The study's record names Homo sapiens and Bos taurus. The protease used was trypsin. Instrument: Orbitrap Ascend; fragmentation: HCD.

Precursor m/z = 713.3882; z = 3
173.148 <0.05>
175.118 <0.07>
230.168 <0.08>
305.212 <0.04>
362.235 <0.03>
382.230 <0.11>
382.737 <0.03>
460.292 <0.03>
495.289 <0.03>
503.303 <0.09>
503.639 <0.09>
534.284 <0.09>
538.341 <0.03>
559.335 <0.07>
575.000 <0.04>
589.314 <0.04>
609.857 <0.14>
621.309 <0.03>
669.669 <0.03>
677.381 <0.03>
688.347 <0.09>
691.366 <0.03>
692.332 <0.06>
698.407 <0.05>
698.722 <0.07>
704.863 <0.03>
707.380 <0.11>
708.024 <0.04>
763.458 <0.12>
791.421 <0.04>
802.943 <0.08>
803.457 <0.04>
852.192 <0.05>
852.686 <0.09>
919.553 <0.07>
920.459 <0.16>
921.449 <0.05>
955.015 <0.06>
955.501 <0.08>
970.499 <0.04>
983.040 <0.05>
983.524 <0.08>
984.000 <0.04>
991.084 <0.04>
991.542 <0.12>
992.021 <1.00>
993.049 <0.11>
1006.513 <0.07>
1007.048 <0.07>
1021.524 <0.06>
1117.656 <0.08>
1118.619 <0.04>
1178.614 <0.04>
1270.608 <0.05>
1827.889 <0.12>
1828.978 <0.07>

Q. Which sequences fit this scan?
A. [TMTpro]-GGDSIGETPTPGASK[TMTpro]R, 99%

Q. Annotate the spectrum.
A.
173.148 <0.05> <n/a>
175.118 <0.07> <y1>
230.168 <0.08> <n/a>
305.212 <0.04> <cleaved tag>
362.235 <0.03> <b1>
382.230 <0.11> <n/a>
382.737 <0.03> <n/a>
460.292 <0.03> <y6++>
495.289 <0.03> <n/a>
503.303 <0.09> <n/a>
503.639 <0.09> <n/a>
534.284 <0.09> <b3>
538.341 <0.03> <n/a>
559.335 <0.07> <y8++>
575.000 <0.04> <n/a>
589.314 <0.04> <n/a>
609.857 <0.14> <y9++>
621.309 <0.03> <b4>
669.669 <0.03> <n/a>
677.381 <0.03> <n/a>
688.347 <0.09> <n/a>
691.366 <0.03> <n/a>
692.332 <0.06> <n/a>
698.407 <0.05> <n/a>
698.722 <0.07> <n/a>
704.863 <0.03> <n/a>
707.380 <0.11> <precursor-H2O+++>
708.024 <0.04> <n/a>
763.458 <0.12> <n/a>
791.421 <0.04> <b6>
802.943 <0.08> <y13++>
803.457 <0.04> <n/a>
852.192 <0.05> <n/a>
852.686 <0.09> <n/a>
919.553 <0.07> <y6>
920.459 <0.16> <b7>
921.449 <0.05> <n/a>
955.015 <0.06> <n/a>
955.501 <0.08> <n/a>
970.499 <0.04> <n/a>
983.040 <0.05> <n/a>
983.524 <0.08> <n/a>
984.000 <0.04> <n/a>
991.084 <0.04> <n/a>
991.542 <0.12> <n/a>
992.021 <1.00> <n/a>
993.049 <0.11> <n/a>
1006.513 <0.07> <n/a>
1007.048 <0.07> <n/a>
1021.524 <0.06> <b8>
1117.656 <0.08> <y8>
1118.619 <0.04> <n/a>
1178.614 <0.04> <n/a>
1270.608 <0.05> <n/a>
1827.889 <0.12> <n/a>
1828.978 <0.07> <n/a>

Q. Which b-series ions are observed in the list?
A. b1, b3, b4, b6, b7 and b8.

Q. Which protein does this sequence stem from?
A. Splicing factor 3B subunit 1 (SF3B1, O75533, Homo sapiens), residues 319 to 334; it is shared, with other genes numbering 1.

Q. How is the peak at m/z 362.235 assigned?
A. m/z 362.235 = b1; the first residue (G), charge 1+.

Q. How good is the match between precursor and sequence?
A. The calculated m/z is 713.3948, so the error is -9.2 ppm.